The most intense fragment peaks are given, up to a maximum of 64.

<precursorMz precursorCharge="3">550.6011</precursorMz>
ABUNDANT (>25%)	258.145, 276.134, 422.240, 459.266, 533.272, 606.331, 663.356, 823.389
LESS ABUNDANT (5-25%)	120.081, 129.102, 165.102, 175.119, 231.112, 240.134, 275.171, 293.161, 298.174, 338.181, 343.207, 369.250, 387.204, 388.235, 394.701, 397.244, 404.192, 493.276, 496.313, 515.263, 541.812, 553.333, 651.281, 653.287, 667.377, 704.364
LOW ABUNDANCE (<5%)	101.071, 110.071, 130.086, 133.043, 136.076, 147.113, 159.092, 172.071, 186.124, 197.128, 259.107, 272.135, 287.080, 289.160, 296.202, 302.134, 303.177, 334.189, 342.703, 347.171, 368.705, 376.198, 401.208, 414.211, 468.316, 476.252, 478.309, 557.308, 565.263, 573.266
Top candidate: TPVVVGNC[Carbamidomethyl]C[Carbamidomethyl]GFAVNR - 0.99
PTMs: carbamidomethylation on C8 and carbamidomethylation on C9; Mass error: +0.1 ppm; Bond coverage: 11 of 14; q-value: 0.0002; Neutral mass: 1648.781 Da
Interpreted peaks: 120.081 (Imm-F), 133.043 (Imm-C(cam)), 172.071 (internal GN), 175.119 (y1+), 197.128 (internal PV), 272.135 (y2-NH3+), 276.134 (internal GFA), 289.160 (y2+), 298.174 (b3+), 369.250 (a4+), 397.244 (b4+), 459.266 (y4+), 468.316 (a5+), 496.313 (b5+), 553.333 (b6+), 606.331 (y5+), 663.356 (y6+), 667.377 (b7+), 823.389 (y7+)

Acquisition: Biological source: Polytomella sp. SAG 198.80. The digest was prepared with trypsin. Tandem mass spectra were obtained on Q Exactive HF.